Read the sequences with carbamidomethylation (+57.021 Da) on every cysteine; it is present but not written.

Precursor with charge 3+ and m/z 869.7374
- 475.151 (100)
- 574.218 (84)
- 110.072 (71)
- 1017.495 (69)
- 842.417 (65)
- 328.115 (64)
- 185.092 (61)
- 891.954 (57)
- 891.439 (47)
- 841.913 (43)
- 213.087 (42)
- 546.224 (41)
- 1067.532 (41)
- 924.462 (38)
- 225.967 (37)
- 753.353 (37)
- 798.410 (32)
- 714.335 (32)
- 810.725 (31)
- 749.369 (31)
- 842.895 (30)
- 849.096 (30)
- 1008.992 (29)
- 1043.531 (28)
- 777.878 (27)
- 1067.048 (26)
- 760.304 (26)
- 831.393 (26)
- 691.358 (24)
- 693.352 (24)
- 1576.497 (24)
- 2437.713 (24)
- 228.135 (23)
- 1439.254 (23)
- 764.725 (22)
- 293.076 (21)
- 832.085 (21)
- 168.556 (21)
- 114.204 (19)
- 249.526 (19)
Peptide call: DPDM[+15.9949]VWDFWSLRPESLHQVSF
Probability correct: 0.90
Lower-ranked matches: none
Elemental formula: C120H167N29O35S | Monoisotopic mass: 2606.1900 Da | Precursor error: +0.1 ppm | Measured neutral mass: 2606.190 Da | Cleavage: one end was not made by the enzyme
Assignments:
- 475.151 (100) "b4"
- 574.218 (84) "b5"
- 110.072 (71) "Imm-H"
- 1017.495 (69) "y16++"
- 842.417 (65) "?"
- 328.115 (64) "b3"
- 185.092 (61) "a2"
- 891.954 (57) "?"
- 891.439 (47) "?"
- 841.913 (43) "?"
- 213.087 (42) "b2"
- 546.224 (41) "a5"
- 1067.532 (41) "?"
- 924.462 (38) "y15++"
- 225.967 (37) "?"
- 753.353 (37) "?"
- 798.410 (32) "?"
- 714.335 (32) "?"
- 810.725 (31) "?"
- 749.369 (31) "?"
- 842.895 (30) "?"
- 849.096 (30) "?"
- 1008.992 (29) "y16-NH3++"
- 1043.531 (28) "y9"
- 777.878 (27) "?"
- 1067.048 (26) "y17++"
- 760.304 (26) "b6"
- 831.393 (26) "y20+++"
- 691.358 (24) "y12-H2O++"
- 693.352 (24) "?"
- 1576.497 (24) "?"
- 2437.713 (24) "?"
- 228.135 (23) "int. QV"
- 1439.254 (23) "?"
- 764.725 (22) "?"
- 293.076 (21) "?"
- 832.085 (21) "?"
- 168.556 (21) "?"
- 114.204 (19) "?"
- 249.526 (19) "?"

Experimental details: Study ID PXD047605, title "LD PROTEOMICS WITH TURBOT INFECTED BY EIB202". This sample is of Scophthalmus maximus origin. Sample conditions: material: liver lipid droplets; time: 48 hours post-injection; treatment: PBS injection (control). Digestion was done with trypsin. Measured on Q Exactive HF (HCD).